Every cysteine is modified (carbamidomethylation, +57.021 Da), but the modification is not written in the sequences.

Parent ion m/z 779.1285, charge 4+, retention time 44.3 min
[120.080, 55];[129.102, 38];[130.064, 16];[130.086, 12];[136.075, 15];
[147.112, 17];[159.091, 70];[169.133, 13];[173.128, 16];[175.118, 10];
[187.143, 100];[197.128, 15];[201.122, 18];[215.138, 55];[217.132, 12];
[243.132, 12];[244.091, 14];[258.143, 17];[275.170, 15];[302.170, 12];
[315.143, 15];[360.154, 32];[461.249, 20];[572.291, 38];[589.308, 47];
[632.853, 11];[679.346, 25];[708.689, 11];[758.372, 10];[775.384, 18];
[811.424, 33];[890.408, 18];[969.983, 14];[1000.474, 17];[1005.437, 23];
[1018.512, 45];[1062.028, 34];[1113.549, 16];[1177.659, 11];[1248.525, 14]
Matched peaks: imm F = 120.080, y1-H2O = 129.102, y1-NH3 = 130.086, imm Y = 136.075, y1 = 147.112, imm W = 159.091, internal PV-CO = 169.133, internal SI-CO = 173.128, internal PV = 197.128, internal SI = 201.122, internal IE = 243.132, internal DQ = 244.091, y2-NH3 = 258.143, y2 = 275.170, internal WQ = 315.143, internal DPF = 360.154, y3 = 461.249, y5 = 589.308, b11^2+ = 632.853, y6 = 775.384, b14^2+ = 811.424, y7 = 890.408, y8 = 1005.437, b10 = 1177.659, y10 = 1248.525
Putative peptide: KSFIKDYPVVSIEDPFDQDDWGAWQK (fairly high)
Calculated monoisotopic mass: 3112.4818 Da
Bond coverage: 11 of 25
Source protein: Alpha-enolase (ENO1, P06733)
Position in protein: 281-306
Organism: Homo sapiens
Observed mass: 3112.485 Da
Probable second peptide in the scan: TLSPGNQLYHLIQNWPHYR (3+), giving y1 = 175.118, b2 = 215.138, b3 = 302.170, y4 = 572.291, y5 = 758.372, y7 = 1000.474, y8 = 1113.549

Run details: The sample derives from Homo sapiens. Conditions of this sample: material: urine; clinical group: healthy; extract: protein fraction (ultrafiltration retentate, digested); fraction: fraction 7-9; method: LC-MS/MS, Q Exactive. The fragments were produced by HCD.